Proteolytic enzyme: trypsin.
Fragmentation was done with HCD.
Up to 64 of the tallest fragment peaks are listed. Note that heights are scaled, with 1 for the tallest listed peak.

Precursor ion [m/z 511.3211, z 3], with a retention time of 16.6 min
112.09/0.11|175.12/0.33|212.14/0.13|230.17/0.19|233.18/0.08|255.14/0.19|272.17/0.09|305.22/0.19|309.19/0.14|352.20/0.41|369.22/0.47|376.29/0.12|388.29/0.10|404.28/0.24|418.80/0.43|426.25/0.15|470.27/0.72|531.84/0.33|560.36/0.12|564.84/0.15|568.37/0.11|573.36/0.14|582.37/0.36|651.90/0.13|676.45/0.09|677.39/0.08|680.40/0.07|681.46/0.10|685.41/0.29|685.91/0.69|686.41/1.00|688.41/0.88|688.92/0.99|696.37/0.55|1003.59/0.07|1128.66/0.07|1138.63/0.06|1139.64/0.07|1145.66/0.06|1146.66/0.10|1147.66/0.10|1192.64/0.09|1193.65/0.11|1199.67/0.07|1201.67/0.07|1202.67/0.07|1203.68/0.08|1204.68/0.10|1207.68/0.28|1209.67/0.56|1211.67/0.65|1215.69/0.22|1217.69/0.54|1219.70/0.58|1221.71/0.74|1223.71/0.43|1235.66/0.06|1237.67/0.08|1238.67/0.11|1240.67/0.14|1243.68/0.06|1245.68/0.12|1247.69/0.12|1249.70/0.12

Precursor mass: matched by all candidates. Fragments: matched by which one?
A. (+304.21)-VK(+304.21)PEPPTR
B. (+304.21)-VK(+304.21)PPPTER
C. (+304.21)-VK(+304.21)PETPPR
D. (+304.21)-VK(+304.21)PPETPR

C, namely (+304.21)-VK(+304.21)PETPPR.

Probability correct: 0.99
Peak labels: 112.09 (imm R-NH3), 175.12 (y(1)), 255.14 (y(2)-NH3), 272.17 (y(2)), 305.22 (cleaved tag), 352.20 (y(3)-NH3), 369.22 (y(3)), 376.29 (a(1)), 404.28 (b(1)), 418.80 (b(2) 2+), 470.27 (y(4)), 531.84 (b(4) 2+), 564.84 (y(7) 2+), 573.36 (b(5)-H2O 2+), 582.37 (b(5) 2+), 696.37 (y(6)), 1128.66 (y(7))